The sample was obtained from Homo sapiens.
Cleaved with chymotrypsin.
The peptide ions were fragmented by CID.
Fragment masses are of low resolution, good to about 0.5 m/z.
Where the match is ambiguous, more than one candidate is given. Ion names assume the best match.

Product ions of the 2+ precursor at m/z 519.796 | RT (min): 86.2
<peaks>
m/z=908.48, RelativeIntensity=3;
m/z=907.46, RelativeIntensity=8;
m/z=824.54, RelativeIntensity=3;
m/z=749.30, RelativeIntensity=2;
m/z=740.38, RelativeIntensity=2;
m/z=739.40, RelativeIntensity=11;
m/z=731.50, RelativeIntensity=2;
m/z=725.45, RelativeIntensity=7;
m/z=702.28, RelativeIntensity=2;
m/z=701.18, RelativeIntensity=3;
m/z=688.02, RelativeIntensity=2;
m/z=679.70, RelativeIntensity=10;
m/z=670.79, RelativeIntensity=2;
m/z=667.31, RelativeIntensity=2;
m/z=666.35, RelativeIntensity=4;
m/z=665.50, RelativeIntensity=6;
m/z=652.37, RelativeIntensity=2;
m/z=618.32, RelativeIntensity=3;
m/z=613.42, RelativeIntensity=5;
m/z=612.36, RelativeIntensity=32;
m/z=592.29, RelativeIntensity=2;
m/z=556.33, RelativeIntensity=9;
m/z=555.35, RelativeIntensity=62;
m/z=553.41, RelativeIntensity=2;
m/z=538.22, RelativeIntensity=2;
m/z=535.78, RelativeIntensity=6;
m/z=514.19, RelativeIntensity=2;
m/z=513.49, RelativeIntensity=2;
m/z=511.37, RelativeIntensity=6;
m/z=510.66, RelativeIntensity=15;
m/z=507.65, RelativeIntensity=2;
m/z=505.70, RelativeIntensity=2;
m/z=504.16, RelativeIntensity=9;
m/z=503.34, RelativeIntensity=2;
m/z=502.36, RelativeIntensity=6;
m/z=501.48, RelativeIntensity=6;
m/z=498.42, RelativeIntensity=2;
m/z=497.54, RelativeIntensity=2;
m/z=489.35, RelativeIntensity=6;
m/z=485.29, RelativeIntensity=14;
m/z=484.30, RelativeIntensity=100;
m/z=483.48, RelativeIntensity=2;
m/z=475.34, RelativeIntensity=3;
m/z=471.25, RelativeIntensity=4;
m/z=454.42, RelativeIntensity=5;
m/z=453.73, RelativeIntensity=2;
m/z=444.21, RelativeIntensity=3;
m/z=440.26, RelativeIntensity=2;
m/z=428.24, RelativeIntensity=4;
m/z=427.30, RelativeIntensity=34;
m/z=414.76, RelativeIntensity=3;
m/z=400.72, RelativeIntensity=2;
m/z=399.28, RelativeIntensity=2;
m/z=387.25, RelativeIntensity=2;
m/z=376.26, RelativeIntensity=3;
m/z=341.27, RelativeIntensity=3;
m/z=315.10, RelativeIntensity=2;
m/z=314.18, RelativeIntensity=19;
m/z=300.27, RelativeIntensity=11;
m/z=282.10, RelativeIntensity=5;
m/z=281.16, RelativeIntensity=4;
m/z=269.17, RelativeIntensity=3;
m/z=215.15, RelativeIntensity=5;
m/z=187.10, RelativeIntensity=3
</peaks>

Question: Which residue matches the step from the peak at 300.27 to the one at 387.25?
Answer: Spacing 86.98 -> serine (S), residue mass 87.03.

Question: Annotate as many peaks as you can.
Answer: y3 = 300.27, y4 = 387.25, y5 = 484.30, y6 = 612.36, y7 = 725.45, y8 = 824.54, b2 = 215.15, b3 = 314.18, b4 = 427.30, b5 = 555.35, b6 = 652.37, b7 = 739.40, b9 = 907.46, b5-17 = 538.22, a2 = 187.10, precursor-18^2 = 510.66, b4 iso1 = 428.24, y5 iso1 = 485.29, b5 iso1 = 556.33, y6 iso1 = 613.42, b7 iso1 = 740.38, b9 iso1 = 908.48

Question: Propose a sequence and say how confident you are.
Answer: DVVLQPSPAL
Confidence: confident
Next best: nothing close

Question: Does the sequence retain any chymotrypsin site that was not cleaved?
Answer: The number of missed sites is 1: after L4.